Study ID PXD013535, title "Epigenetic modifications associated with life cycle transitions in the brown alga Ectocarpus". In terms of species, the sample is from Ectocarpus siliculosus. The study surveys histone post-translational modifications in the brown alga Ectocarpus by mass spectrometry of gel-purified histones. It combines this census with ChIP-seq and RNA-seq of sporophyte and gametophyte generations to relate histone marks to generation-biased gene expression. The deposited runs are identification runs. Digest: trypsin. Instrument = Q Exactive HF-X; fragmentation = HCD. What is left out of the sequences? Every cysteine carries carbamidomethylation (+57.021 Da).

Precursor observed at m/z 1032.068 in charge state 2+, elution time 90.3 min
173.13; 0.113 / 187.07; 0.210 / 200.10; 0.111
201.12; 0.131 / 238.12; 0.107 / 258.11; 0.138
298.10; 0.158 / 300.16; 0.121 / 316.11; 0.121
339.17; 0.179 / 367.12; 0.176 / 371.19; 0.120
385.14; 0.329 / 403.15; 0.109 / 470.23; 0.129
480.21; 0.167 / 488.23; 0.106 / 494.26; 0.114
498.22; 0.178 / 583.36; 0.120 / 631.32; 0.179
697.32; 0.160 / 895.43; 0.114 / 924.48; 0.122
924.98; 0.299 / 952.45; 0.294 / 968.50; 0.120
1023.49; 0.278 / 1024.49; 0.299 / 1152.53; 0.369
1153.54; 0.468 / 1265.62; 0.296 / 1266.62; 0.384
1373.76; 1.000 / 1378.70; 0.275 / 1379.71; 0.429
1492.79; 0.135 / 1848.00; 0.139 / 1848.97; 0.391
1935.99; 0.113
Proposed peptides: {"VLSYNLPTGSGFVAGALLGAR": "possible"}
Measured neutral mass: 2062.121 Da
Ions assigned:
y_6-NH3: 583.36
y_15: 1373.76
Probable second peptide in the scan: EGESIQAALDAASPGTTILIEAGTYHEAFK (3+, m/z 1030.85): b_2 187.07, b_3 316.11, b_4 403.15, y_4 494.26, y_5 631.32, y_7 895.43, y_8 952.45, y_9 1023.49, y_10 1152.53, y_11 1265.62, y_12 1378.70